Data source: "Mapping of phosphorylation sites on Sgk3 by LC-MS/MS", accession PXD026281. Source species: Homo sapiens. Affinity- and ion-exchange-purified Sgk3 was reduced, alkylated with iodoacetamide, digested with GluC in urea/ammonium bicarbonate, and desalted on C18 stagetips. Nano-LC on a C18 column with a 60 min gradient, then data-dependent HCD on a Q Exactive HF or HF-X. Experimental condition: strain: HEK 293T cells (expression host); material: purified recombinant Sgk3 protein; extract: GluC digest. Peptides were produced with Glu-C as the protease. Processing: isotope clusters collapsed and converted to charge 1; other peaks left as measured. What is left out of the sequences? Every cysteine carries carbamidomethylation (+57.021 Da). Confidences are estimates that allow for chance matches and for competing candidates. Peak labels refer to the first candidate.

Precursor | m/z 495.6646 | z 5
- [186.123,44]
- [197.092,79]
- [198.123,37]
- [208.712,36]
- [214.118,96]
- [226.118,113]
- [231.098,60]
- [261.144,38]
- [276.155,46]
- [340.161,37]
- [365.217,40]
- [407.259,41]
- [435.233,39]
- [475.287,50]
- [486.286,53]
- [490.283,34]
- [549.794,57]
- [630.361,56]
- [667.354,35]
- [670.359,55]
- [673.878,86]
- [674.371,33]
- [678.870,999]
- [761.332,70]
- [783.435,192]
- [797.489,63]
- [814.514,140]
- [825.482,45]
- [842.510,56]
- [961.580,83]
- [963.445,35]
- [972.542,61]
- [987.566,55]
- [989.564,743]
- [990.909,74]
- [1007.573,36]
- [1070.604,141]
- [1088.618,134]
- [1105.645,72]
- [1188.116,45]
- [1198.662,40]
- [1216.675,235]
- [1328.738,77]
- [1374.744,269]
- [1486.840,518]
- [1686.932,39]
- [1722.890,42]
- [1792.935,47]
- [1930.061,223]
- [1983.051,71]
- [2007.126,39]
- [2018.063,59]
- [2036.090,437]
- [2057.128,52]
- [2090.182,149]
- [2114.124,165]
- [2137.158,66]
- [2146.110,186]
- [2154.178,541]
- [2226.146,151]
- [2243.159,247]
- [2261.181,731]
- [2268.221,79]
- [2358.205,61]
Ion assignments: 276.155: y2 | 475.287: y4 | 1722.890: y14 | 2261.181: y19 | 1188.116: y20^2 | 214.118: b2 | 2018.063: y17-H2O | 2146.110: y18-H2O | 2243.159: y19-H2O | 2358.205: y20-NH3 | 197.092: b2-NH3 | 186.123: a2 | 340.161: int. NPQ
Peptide call: VNPQNKAARLQISM(diox)CQKKAKE 0.40
Observed mass: 2473.287 Da